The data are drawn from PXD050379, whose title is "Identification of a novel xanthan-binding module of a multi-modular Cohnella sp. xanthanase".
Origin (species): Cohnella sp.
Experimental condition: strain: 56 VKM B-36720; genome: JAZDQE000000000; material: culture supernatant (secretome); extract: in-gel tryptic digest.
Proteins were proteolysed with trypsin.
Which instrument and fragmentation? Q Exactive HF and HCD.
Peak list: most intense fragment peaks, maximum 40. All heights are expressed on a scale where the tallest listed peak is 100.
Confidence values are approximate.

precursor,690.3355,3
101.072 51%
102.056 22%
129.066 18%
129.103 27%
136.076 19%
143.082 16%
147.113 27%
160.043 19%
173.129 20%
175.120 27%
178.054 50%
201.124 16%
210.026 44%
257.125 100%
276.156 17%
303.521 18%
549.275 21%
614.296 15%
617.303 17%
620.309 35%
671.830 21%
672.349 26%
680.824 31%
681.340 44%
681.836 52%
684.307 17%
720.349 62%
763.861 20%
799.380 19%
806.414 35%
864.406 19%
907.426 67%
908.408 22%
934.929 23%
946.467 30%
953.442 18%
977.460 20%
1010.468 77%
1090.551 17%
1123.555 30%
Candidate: AAISEASPN[Deamidated]HLGSLTNSNER (0.95)
Chemical formula: C84H137N27O34
Share of listed intensity explained: 25%
Bond coverage: 10 of 19
Protein: 4-deoxy-L-threo-5-hexosulose-uronate ketol-isomerase (kduI, A0ABT6TNP7)
Location: 141-160
Observed mass: 2067.985 Da
Explained peaks:
ion	m/z
y1+ +R	175.12
y9+	977.46
y10+ +L	1090.55
y11++ +H	614.30
y12++ +N[Deamidated]	671.83
y13++ +P	720.35
y14++ +S	763.86
y15++ +A	799.38
y17++ +SE	907.43
b2+ +AA	143.08
imm(E)	102.06